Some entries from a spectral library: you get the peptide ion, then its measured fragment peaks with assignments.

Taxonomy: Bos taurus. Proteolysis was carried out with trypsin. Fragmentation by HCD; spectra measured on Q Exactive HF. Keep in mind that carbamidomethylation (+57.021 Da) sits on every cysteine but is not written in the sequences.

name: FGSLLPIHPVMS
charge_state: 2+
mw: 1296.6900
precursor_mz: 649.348
MZ: [110.071, 120.081, 129.102, 130.086, 136.076, 147.112, 155.081, 157.133, 159.091, 169.133, 171.113, 173.128, 175.119, 177.102, 183.149, 185.094, 185.128, 187.145, 197.128, 199.181, 200.141, 201.123, 205.097, 215.139, 217.136, 227.177, 235.121, 240.137, 244.168, 245.133, 251.151, 258.147, 274.119, 279.146, 284.171, 292.129, 310.139, 348.202, 359.205, 360.192, 377.216, 387.199, 433.211, 453.212, 461.286, 500.274, 544.324, 545.335, 550.246, 552.255, 570.269, 621.316, 675.365, 712.437, 714.457, 780.405, 827.537, 836.454, 875.498, 893.495, 898.570, 932.498, 1071.623, 1150.621]
RelativeIntensity: [96, 100, 30, 15, 75, 23, 17, 14, 25, 32, 20, 50, 37, 23, 17, 15, 23, 21, 67, 18, 18, 37, 47, 33, 39, 14, 21, 26, 19, 15, 16, 18, 39, 18, 16, 60, 15, 66, 18, 22, 19, 21, 28, 14, 23, 20, 22, 14, 15, 30, 29, 79, 19, 23, 14, 64, 17, 14, 25, 22, 20, 36, 33, 17]
ion: ["Imm-H", "Imm-F", null, null, null, null, null, null, null, null, null, null, null, "a2", null, null, null, null, null, null, null, null, "b2", null, null, null, null, null, null, null, null, "GSL internal", "b3-H2O", null, null, "b3", null, "PIH internal", null, null, null, "b4-H2O", "y4", null, "LPIH internal", null, "PIHPV internal", null, null, "y5-H2O", "y5", null, "PIHPVM internal", null, null, "y7", null, null, null, "y8", null, null, null, "y11"]
Assignment confidence: very strong, 99%

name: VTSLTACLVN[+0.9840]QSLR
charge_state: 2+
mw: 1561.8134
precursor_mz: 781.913
MZ: [110.071, 120.080, 129.101, 147.112, 166.991, 168.986, 173.128, 175.119, 183.113, 185.092, 187.145, 197.129, 201.123, 207.004, 208.998, 211.109, 215.141, 223.155, 227.495, 228.135, 230.115, 238.120, 247.075, 251.149, 252.134, 270.145, 284.160, 302.170, 332.107, 341.218, 355.196, 375.232, 431.177, 438.235, 503.292, 618.318, 631.351, 694.332, 717.389, 726.957, 730.421, 765.357, 771.439, 796.375, 829.484, 830.473, 930.538, 980.465, 990.501, 1001.574, 1002.533, 1009.490, 1061.536, 1088.587, 1124.507, 1125.529, 1162.586, 1185.656, 1186.675, 1223.587, 1275.681, 1313.714, 1336.681, 1362.695]
RelativeIntensity: [20, 10, 14, 11, 18, 13, 52, 47, 28, 10, 16, 11, 41, 16, 50, 10, 13, 30, 12, 40, 15, 10, 31, 28, 29, 65, 29, 16, 17, 11, 13, 16, 12, 12, 100, 96, 18, 44, 54, 45, 33, 17, 11, 19, 23, 45, 25, 10, 92, 12, 13, 14, 88, 19, 31, 13, 95, 35, 13, 27, 13, 49, 31, 29]
ion: [null, null, null, null, null, null, "a2", "y1", "b2-H2O", null, null, null, "b2", null, null, null, null, null, null, null, null, null, null, null, null, "b3-H2O", "TSL-H2O internal", "TSL internal", null, null, null, "y3", null, null, "y4", "y5", null, null, "y6", null, null, null, null, null, null, "y7", null, null, "y8", null, null, null, "y9", null, null, null, "y10", null, null, null, "y11", null, null, "y12"]
Assignment confidence: very strong, 98%